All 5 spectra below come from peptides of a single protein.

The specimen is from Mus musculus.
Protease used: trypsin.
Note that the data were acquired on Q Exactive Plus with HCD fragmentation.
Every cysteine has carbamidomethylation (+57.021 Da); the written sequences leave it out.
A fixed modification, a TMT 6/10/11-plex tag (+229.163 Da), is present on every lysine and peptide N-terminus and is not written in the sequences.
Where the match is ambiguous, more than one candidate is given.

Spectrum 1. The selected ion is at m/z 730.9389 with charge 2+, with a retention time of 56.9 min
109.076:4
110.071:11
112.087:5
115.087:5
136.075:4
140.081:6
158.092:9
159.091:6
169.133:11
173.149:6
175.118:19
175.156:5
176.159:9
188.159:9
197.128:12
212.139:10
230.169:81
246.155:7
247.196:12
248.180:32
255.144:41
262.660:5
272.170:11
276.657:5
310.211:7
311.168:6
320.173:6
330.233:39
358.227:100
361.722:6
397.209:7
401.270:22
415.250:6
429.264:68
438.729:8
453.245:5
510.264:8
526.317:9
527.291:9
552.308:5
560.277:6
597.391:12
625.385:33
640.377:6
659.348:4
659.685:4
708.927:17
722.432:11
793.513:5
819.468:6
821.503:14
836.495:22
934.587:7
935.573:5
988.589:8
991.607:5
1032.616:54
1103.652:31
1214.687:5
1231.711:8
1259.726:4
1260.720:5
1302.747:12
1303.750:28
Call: QAPVPVLGPTPR 99%
Interpreted peaks:
109.076:4 (unassigned)
110.071:11 (unassigned)
112.087:5 (imm R-NH3)
115.087:5 (unassigned)
136.075:4 (unassigned)
140.081:6 (unassigned)
158.092:9 (y1-NH3)
159.091:6 (unassigned)
169.133:11 (PV-CO internal)
173.149:6 (unassigned)
175.118:19 (y1)
175.156:5 (unassigned)
176.159:9 (unassigned)
188.159:9 (unassigned)
197.128:12 (PV internal)
212.139:10 (unassigned)
230.169:81 (cleaved tag)
246.155:7 (unassigned)
247.196:12 (unassigned)
248.180:32 (unassigned)
255.144:41 (y2-NH3)
262.660:5 (unassigned)
272.170:11 (y2)
276.657:5 (unassigned)
310.211:7 (PVL internal)
311.168:6 (unassigned)
320.173:6 (unassigned)
330.233:39 (a1)
358.227:100 (b1)
361.722:6 (unassigned)
397.209:7 (unassigned)
401.270:22 (a2)
415.250:6 (unassigned)
429.264:68 (b2)
438.729:8 (unassigned)
453.245:5 (y4-NH3)
510.264:8 (y5-NH3)
526.317:9 (b3)
527.291:9 (y5)
552.308:5 (unassigned)
560.277:6 (unassigned)
597.391:12 (a4)
625.385:33 (b4)
640.377:6 (y6)
659.348:4 (unassigned)
659.685:4 (unassigned)
708.927:17 (unassigned)
722.432:11 (b5)
793.513:5 (a6)
819.468:6 (y8-NH3)
821.503:14 (b6)
836.495:22 (y8)
934.587:7 (b7)
935.573:5 (unassigned)
988.589:8 (unassigned)
991.607:5 (b8)
1032.616:54 (y10)
1103.652:31 (y11)
1214.687:5 (unassigned)
1231.711:8 (unassigned)
1259.726:4 (unassigned)
1260.720:5 (unassigned)
1302.747:12 (unassigned)
1303.750:28 (unassigned)

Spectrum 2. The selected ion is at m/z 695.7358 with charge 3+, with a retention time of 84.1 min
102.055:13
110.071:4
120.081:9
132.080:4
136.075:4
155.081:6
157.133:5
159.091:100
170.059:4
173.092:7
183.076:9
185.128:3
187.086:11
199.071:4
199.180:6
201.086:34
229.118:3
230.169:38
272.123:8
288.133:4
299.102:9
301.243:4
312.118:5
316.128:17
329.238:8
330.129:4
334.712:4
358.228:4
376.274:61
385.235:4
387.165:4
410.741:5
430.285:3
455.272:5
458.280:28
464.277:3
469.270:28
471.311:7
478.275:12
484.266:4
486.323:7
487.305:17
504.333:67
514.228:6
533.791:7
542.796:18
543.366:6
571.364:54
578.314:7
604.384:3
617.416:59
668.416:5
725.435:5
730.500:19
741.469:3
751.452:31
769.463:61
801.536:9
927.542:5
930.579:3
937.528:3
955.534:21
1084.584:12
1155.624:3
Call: VELPTWEAEAIIQK 99%
Interpreted peaks:
102.055:13 (imm E)
110.071:4 (unassigned)
120.081:9 (unassigned)
132.080:4 (unassigned)
136.075:4 (unassigned)
155.081:6 (unassigned)
157.133:5 (AI-CO internal)
159.091:100 (imm W)
170.059:4 (unassigned)
173.092:7 (EA-CO internal)
183.076:9 (EA-H2O internal)
185.128:3 (AI internal)
187.086:11 (unassigned)
199.071:4 (unassigned)
199.180:6 (unassigned)
201.086:34 (EA internal)
229.118:3 (unassigned)
230.169:38 (cleaved tag)
272.123:8 (AEA internal)
288.133:4 (TW internal)
299.102:9 (unassigned)
301.243:4 (a1)
312.118:5 (EAE-H2O internal)
316.128:17 (WE internal)
329.238:8 (b1)
330.129:4 (EAE internal)
334.712:4 (unassigned)
358.228:4 (unassigned)
376.274:61 (y1)
385.235:4 (unassigned)
387.165:4 (WEA internal)
410.741:5 (unassigned)
430.285:3 (a2)
455.272:5 (unassigned)
458.280:28 (b2)
464.277:3 (unassigned)
469.270:28 (unassigned)
471.311:7 (unassigned)
478.275:12 (unassigned)
484.266:4 (unassigned)
486.323:7 (y2-H2O)
487.305:17 (y2-NH3)
504.333:67 (y2)
514.228:6 (PTWE internal)
533.791:7 (unassigned)
542.796:18 (unassigned)
543.366:6 (a3)
571.364:54 (b3)
578.314:7 (unassigned)
604.384:3 (unassigned)
617.416:59 (y3)
668.416:5 (b4)
725.435:5 (unassigned)
730.500:19 (y4)
741.469:3 (a5)
751.452:31 (b5-H2O)
769.463:61 (b5)
801.536:9 (y5)
927.542:5 (a6)
930.579:3 (y6)
937.528:3 (b6-H2O)
955.534:21 (b6)
1084.584:12 (b7)
1155.624:3 (b8)

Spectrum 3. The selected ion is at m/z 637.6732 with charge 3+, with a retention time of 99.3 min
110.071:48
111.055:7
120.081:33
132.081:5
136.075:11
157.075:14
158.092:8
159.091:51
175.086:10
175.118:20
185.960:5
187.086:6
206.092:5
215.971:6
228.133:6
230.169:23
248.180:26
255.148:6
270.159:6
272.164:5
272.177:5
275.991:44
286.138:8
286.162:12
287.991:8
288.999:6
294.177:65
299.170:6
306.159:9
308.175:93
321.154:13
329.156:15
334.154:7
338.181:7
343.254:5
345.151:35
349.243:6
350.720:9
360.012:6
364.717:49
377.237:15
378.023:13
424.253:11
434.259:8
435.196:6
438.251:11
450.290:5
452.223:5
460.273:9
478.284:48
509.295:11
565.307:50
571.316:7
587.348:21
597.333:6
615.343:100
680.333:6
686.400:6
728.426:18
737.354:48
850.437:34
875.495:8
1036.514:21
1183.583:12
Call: FTHLFWLGDLNYR 99%
Interpreted peaks:
110.071:48 (imm H)
111.055:7 (unassigned)
120.081:33 (imm F)
132.081:5 (unassigned)
136.075:11 (imm Y)
157.075:14 (unassigned)
158.092:8 (y1-NH3)
159.091:51 (imm W)
175.086:10 (unassigned)
175.118:20 (y1)
185.960:5 (unassigned)
187.086:6 (unassigned)
206.092:5 (unassigned)
215.971:6 (unassigned)
228.133:6 (LN internal)
230.169:23 (cleaved tag)
248.180:26 (unassigned)
255.148:6 (unassigned)
270.159:6 (unassigned)
272.164:5 (unassigned)
272.177:5 (unassigned)
275.991:44 (unassigned)
286.138:8 (LGD internal)
286.162:12 (unassigned)
287.991:8 (unassigned)
288.999:6 (unassigned)
294.177:65 (unassigned)
299.170:6 (b3-H2O++)
306.159:9 (FW-CO internal)
308.175:93 (b3++)
321.154:13 (y2-NH3)
329.156:15 (unassigned)
334.154:7 (FW internal)
338.181:7 (y2)
343.254:5 (unassigned)
345.151:35 (unassigned)
349.243:6 (a1)
350.720:9 (unassigned)
360.012:6 (unassigned)
364.717:49 (b4++)
377.237:15 (b1)
378.023:13 (unassigned)
424.253:11 (unassigned)
434.259:8 (unassigned)
435.196:6 (y3-NH3)
438.251:11 (b5++)
450.290:5 (a2)
452.223:5 (y3)
460.273:9 (b2-H2O)
478.284:48 (b2)
509.295:11 (unassigned)
565.307:50 (y4)
571.316:7 (unassigned)
587.348:21 (a3)
597.333:6 (b3-H2O)
615.343:100 (b3)
680.333:6 (y5)
686.400:6 (unassigned)
728.426:18 (b4)
737.354:48 (y6)
850.437:34 (y7)
875.495:8 (b5)
1036.514:21 (y8)
1183.583:12 (y9)

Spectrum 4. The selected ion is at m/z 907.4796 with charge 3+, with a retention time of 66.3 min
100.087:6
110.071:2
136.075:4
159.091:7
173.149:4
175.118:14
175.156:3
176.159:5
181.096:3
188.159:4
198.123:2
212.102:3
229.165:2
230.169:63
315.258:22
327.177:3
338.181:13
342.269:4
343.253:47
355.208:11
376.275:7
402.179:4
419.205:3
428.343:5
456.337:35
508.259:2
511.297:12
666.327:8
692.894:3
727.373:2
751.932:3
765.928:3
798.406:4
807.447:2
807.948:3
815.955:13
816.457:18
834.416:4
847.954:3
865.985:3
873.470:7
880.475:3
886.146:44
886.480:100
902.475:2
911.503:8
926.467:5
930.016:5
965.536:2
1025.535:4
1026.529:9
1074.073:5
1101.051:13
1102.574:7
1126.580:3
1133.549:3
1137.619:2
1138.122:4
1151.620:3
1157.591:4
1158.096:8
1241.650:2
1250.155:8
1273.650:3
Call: ILPNEDDKFTVQASEGVPM[Oxidation]R 99%
Interpreted peaks:
100.087:6 (unassigned)
110.071:2 (unassigned)
136.075:4 (unassigned)
159.091:7 (unassigned)
173.149:4 (unassigned)
175.118:14 (y1)
175.156:3 (unassigned)
176.159:5 (unassigned)
181.096:3 (unassigned)
188.159:4 (unassigned)
198.123:2 (unassigned)
212.102:3 (unassigned)
229.165:2 (unassigned)
230.169:63 (cleaved tag)
315.258:22 (a1)
327.177:3 (unassigned)
338.181:13 (unassigned)
342.269:4 (unassigned)
343.253:47 (b1)
355.208:11 (y3-CH4SO)
376.275:7 (unassigned)
402.179:4 (y3-NH3)
419.205:3 (y3)
428.343:5 (a2)
456.337:35 (b2)
508.259:2 (unassigned)
511.297:12 (y5-CH4SO)
666.327:8 (unassigned)
692.894:3 (unassigned)
727.373:2 (y7-CH4SO)
751.932:3 (unassigned)
765.928:3 (b9++)
798.406:4 (y8-CH4SO)
807.447:2 (b10-H2O++)
807.948:3 (b10-NH3++)
815.955:13 (y13-CH4SO++)
816.457:18 (b10++)
834.416:4 (unassigned)
847.954:3 (y13++)
865.985:3 (b11++)
873.470:7 (unassigned)
880.475:3 (unassigned)
886.146:44 (parent-CH4SO+++)
886.480:100 (parent-CH4SO+++ M+1)
902.475:2 (unassigned)
911.503:8 (b6)
926.467:5 (y9-CH4SO)
930.016:5 (b12++)
965.536:2 (b13++)
1025.535:4 (y10-CH4SO)
1026.529:9 (b7)
1074.073:5 (unassigned)
1101.051:13 (unassigned)
1102.574:7 (unassigned)
1126.580:3 (y11-CH4SO)
1133.549:3 (unassigned)
1137.619:2 (unassigned)
1138.122:4 (unassigned)
1151.620:3 (b17++)
1157.591:4 (unassigned)
1158.096:8 (unassigned)
1241.650:2 (unassigned)
1250.155:8 (unassigned)
1273.650:3 (b19++)

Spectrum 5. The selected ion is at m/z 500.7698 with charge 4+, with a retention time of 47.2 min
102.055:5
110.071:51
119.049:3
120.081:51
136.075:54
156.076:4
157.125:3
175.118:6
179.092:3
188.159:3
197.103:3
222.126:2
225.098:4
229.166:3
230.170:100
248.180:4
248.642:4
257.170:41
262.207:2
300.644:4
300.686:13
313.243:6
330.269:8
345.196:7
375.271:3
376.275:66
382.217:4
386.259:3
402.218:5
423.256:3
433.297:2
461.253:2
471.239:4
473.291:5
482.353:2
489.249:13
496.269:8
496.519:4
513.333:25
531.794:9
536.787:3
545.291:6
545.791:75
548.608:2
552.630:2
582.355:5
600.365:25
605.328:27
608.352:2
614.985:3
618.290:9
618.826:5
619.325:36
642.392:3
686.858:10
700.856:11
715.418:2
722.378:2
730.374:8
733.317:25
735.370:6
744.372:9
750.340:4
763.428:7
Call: DGSEDKFYSHK 99%
Interpreted peaks:
102.055:5 (imm E)
110.071:51 (imm H)
119.049:3 (unassigned)
120.081:51 (imm F)
136.075:54 (imm Y)
156.076:4 (unassigned)
157.125:3 (unassigned)
175.118:6 (unassigned)
179.092:3 (unassigned)
188.159:3 (unassigned)
197.103:3 (SH-CO internal)
222.126:2 (unassigned)
225.098:4 (SH internal)
229.166:3 (unassigned)
230.170:100 (cleaved tag)
248.180:4 (unassigned)
248.642:4 (unassigned)
257.170:41 (y2++)
262.207:2 (unassigned)
300.644:4 (unassigned)
300.686:13 (y3++)
313.243:6 (unassigned)
330.269:8 (unassigned)
345.196:7 (b1)
375.271:3 (unassigned)
376.275:66 (y1)
382.217:4 (y4++)
386.259:3 (unassigned)
402.218:5 (b2)
423.256:3 (y6+++)
433.297:2 (unassigned)
461.253:2 (a3)
471.239:4 (b3-H2O)
473.291:5 (DK internal)
482.353:2 (unassigned)
489.249:13 (b3)
496.269:8 (parent-H2O++++)
496.519:4 (parent-NH3++++)
513.333:25 (y2)
531.794:9 (unassigned)
536.787:3 (b6-H2O++)
545.291:6 (unassigned)
545.791:75 (b6++)
548.608:2 (unassigned)
552.630:2 (y10+++)
582.355:5 (y3-H2O)
600.365:25 (y3)
605.328:27 (unassigned)
608.352:2 (unassigned)
614.985:3 (unassigned)
618.290:9 (b4)
618.826:5 (unassigned)
619.325:36 (b7++)
642.392:3 (unassigned)
686.858:10 (unassigned)
700.856:11 (b8++)
715.418:2 (unassigned)
722.378:2 (unassigned)
730.374:8 (unassigned)
733.317:25 (b5)
735.370:6 (b9-H2O++)
744.372:9 (b9++)
750.340:4 (unassigned)
763.428:7 (y4)

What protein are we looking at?
Phosphatidylinositol 3,4,5-trisphosphate 5-phosphatase 1 (Inpp5d, Q9ES52).

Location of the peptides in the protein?
ILPNEDDKFTVQASEGVPMR (58-77), DGSEDKFYSHK (335-345), FTHLFWLGDLNYR (582-594), VELPTWEAEAIIQK (595-608), QAPVPVLGPTPR (1076-1087).

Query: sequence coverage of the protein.
70 of 1191 amino acid residues (6%).